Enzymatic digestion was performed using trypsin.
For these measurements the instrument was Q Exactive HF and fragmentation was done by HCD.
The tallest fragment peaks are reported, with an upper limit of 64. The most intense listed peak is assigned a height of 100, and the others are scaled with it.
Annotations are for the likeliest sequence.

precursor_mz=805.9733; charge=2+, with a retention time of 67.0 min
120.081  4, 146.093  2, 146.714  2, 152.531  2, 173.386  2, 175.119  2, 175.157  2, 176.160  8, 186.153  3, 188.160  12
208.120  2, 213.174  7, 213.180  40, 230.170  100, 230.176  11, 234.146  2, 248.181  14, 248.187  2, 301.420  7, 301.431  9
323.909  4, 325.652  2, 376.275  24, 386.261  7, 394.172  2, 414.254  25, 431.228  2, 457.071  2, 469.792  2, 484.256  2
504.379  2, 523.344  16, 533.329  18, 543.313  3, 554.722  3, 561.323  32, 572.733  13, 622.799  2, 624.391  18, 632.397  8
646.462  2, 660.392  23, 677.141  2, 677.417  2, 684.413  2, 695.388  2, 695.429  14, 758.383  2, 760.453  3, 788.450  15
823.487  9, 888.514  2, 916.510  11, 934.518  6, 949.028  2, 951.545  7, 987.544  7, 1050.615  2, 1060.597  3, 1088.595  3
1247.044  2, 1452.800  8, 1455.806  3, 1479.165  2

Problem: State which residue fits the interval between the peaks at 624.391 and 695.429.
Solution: A gap of 71.038 fits alanine (A), residue mass 71.037.

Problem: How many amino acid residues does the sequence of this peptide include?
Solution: 10 residues.

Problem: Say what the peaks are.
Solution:
y1 376.275
y2 523.344
y3 624.391
y4 695.429
y5 823.487
y6 951.545
y7 1050.615
b2 414.254
b3 561.323
b4 660.392
b5 788.450
b6 916.510
b7 987.544
b8 1088.595
y4-H2O 677.417
y6-NH3 934.518
b3-H2O 543.313
a2 386.261
a3 533.329
a4 632.397
a5 760.453
a6 888.514
a8 1060.597
F immonium 120.081
intact tag 230.170

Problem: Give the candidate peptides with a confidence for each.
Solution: (+229.16)-PSFVQQATFK(+229.16)
Estimated probability: 0.99

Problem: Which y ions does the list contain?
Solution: y1, y2, y3, y4, y5, y6 and y7.

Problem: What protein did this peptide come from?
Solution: Transcription factor HIVEP2 (Hivep2, Q3UHF7), residues 1641 to 1650.

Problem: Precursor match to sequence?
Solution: The calculated m/z comes out at 805.9690, for an error of +5.4 ppm.